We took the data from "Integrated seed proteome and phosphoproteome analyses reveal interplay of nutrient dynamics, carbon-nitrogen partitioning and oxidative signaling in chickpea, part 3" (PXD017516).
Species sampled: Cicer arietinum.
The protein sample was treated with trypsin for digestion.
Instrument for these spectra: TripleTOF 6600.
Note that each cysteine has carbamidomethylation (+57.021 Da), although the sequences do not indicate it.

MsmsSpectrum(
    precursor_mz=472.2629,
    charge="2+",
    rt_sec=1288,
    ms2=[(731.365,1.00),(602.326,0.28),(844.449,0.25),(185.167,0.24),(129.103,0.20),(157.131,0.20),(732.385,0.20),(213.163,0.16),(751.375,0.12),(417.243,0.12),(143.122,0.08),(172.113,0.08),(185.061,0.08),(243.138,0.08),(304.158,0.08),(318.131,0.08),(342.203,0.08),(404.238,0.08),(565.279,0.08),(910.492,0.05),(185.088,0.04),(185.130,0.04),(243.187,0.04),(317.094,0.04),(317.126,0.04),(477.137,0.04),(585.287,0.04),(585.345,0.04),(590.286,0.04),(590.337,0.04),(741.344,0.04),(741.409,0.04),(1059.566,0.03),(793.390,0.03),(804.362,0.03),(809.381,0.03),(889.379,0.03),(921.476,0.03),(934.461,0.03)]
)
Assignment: VLENALER
Est. probability: 98%
Close rivals: none found
Precursor mass error: -2.3 ppm | Explained intensity: 53% | Cleavages seen: 5 of 7 | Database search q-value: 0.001 | Measured neutral mass: 942.511 Da | Residues the ladder does not order: N4-A5, E7-R8
Peak identities: 304.158: y2 +ER | 417.243: y3 +L | 602.326: y5 +NA | 731.365: y6 +E | 844.449: y7 +L | 213.163: b2 +VL | 342.203: b3 +E | 185.167: a2 | 185.130: int(AL)